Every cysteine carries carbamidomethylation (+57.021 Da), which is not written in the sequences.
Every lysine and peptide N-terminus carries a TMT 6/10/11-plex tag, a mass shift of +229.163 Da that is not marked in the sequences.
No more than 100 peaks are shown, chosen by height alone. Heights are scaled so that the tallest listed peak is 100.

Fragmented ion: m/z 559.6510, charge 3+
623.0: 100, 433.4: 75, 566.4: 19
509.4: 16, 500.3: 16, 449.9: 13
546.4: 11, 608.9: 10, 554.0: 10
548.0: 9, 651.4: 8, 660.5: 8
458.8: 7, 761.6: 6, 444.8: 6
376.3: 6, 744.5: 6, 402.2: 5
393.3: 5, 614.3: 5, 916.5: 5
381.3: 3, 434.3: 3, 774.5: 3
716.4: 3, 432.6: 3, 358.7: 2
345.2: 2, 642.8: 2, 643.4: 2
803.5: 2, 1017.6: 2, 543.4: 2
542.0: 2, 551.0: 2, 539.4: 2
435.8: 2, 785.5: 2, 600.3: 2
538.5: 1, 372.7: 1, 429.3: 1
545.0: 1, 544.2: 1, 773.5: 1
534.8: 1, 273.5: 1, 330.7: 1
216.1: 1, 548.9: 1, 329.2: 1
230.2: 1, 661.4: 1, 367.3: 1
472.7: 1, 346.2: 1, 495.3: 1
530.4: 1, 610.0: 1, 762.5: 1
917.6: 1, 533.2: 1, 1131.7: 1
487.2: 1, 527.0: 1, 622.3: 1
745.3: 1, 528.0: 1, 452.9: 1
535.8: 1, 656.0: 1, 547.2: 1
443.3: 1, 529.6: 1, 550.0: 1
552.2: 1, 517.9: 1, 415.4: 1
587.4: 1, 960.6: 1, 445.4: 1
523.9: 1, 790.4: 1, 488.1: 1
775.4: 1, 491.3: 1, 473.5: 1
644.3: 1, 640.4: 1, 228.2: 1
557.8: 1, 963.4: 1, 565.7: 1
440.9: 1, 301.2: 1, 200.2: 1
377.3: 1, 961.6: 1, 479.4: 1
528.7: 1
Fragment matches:
376.3: y1 +K
433.4: y2 +G
546.4: y3 +I
660.5: y4 +N
761.6: y5 +T
381.3: y5 2+
716.4: b4
358.7: b4 2+
803.5: b5 +S
402.2: b5 2+
916.5: b6 +I
458.8: b6 2+
509.4: b7 2+ +T
566.4: b8 2+ +N
623.0: b9 2+ +I
651.4: b10 2+ +G
643.4: y4-NH3
744.5: y5-NH3
393.3: b5-H2O 2+
449.9: b6-H2O 2+
500.3: b7-H2O 2+
554.0: precursor-H2O 3+
377.3: y1 M+1
434.3: y2 M+1
644.3: y4-NH3 M+1
661.4: y4 M+1
762.5: y5 M+1
917.6: b6 M+1
Peptide call: HYGESITNIGK (confidence 0.99)
Modified residues: only the fixed ones; Chemical formula: C69[13C]8H123N17[15N]2O22; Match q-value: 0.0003; Precursor neutral mass: 1675.931 Da

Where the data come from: The sample comes from Homo sapiens. The sample: run type: fraction series; strain: Jurkat; material: cells; health: T-cell acute lymphoblastic leukemia cell line; time: 4 hours; tmt channels: vehicle (DMSO) x3, ALV1 1 µM, ALV2 1 µM; fraction: 13. Proteolysis: trypsin. How were the spectra acquired? On Orbitrap Fusion Lumos, using CID. Fragments were measured at unit resolution, so match them within 0.5 m/z.